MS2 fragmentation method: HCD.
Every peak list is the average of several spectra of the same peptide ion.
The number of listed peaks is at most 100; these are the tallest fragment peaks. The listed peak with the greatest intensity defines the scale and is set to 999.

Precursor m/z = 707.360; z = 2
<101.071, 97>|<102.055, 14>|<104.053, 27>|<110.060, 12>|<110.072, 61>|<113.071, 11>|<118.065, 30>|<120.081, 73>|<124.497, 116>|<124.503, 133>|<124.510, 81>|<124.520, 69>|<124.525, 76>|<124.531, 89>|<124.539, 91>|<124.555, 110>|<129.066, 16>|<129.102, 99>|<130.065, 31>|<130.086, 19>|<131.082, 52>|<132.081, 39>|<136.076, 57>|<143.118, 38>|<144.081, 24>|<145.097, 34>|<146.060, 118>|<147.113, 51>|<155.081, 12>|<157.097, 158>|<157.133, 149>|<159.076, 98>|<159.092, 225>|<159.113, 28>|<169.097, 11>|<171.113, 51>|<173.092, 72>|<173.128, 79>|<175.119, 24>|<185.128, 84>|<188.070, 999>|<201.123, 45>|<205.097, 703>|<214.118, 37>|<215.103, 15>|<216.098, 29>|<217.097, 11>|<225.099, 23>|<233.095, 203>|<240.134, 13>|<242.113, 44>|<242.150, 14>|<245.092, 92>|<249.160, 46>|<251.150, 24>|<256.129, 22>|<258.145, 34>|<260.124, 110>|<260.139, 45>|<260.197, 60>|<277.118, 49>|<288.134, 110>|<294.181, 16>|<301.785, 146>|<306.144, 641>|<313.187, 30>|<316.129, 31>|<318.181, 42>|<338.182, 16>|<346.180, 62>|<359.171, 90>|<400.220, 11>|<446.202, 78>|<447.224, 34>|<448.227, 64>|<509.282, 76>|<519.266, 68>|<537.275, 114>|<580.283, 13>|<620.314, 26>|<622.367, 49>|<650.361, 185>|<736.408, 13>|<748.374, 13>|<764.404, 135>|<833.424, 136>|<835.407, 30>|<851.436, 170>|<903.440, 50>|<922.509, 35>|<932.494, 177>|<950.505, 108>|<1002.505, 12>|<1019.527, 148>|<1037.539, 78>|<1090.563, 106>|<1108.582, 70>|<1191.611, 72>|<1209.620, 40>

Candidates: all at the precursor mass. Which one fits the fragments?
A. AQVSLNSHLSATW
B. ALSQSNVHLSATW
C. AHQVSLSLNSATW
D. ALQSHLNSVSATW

D fits best. The matched b and y ions number 7 for A, 9 for B, 7 for C and 13 for D.

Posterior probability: 0.99
Peak identities:
ion	m/z
immonium Q	101.071
immonium H	110.072
int. SA-28	131.082
int. AT-28	145.097
int. AT-18	155.081
a2	157.133
int. SA	159.076
immonium W	159.092
int. AT	173.092
b2	185.128
y1	205.097
int. QS	216.098
int. QS 13C	217.097
int. SH	225.099
int. VSA-18	240.134
int. SAT-18	242.113
int. LQ	242.150
int. HL	251.150
int. VSA	258.145
int. SAT	260.124
y2-18	288.134
y2	306.144
b3	313.187
int. SHL	338.182
y3-18	359.171
b4	400.220
y4-18	446.202
a5	509.282
b5	537.275
a6	622.367
b6	650.361
a7	736.408
b7	764.404
b8-18	833.424
b8	851.436
a9	922.509
b9-18	932.494
b9	950.505
b10-18	1019.527
b10	1037.539
b11-18	1090.563
b11	1108.582
b12-18	1191.611
b12	1209.620